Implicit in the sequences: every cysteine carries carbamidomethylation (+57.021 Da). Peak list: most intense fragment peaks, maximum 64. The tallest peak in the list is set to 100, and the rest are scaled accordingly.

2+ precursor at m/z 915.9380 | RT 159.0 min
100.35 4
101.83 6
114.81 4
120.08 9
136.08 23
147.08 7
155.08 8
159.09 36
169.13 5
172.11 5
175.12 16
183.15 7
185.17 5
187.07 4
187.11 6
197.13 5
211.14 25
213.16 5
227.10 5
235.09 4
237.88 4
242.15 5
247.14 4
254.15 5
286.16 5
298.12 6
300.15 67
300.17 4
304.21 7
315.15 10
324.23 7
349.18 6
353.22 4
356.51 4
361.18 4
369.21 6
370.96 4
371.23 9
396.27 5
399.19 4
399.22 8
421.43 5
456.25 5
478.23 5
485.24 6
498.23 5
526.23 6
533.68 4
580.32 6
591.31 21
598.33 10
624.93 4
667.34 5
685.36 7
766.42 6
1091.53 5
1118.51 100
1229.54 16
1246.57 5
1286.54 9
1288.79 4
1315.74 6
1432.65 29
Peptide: ADLVWQPWEDLESSR
Estimated confidence: confident
PTMs: none | Elemental formula: C82H119N21O27 | Theoretical neutral mass: 1829.8584 Da | Matched intensity: 55% | Bonds covered: 9 of 14 | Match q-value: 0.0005 | From protein: Mitotic deacetylase-associated SANT domain protein (MIDEAS, Q6PJG2) | Protein's organism: Homo sapiens | Precursor neutral mass: 1829.861 Da | Order taken from the database: A1-D2, P7-D10
Peak assignments: 175.12 [y1] | 349.18 [y3] | 478.23 [y4] | 591.31 [y5] | 1118.51 [y9] | 1246.57 [y10] | 1432.65 [y11] | 187.07 [b2] | 300.15 [b3] | 399.22 [b4] | 1229.54 [y10-NH3] | 371.23 [a4] | 185.17 [LV-CO internal] | 213.16 [LV internal] | 286.16 [VW internal] | 315.15 [WQ internal] | 159.09 [imm W]

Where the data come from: Sample from Homo sapiens. Sample details: material: brain microvessels; extract: tryptic peptides (FASP). Proteolysis: trypsin. Instrument: Q Exactive HF, HCD.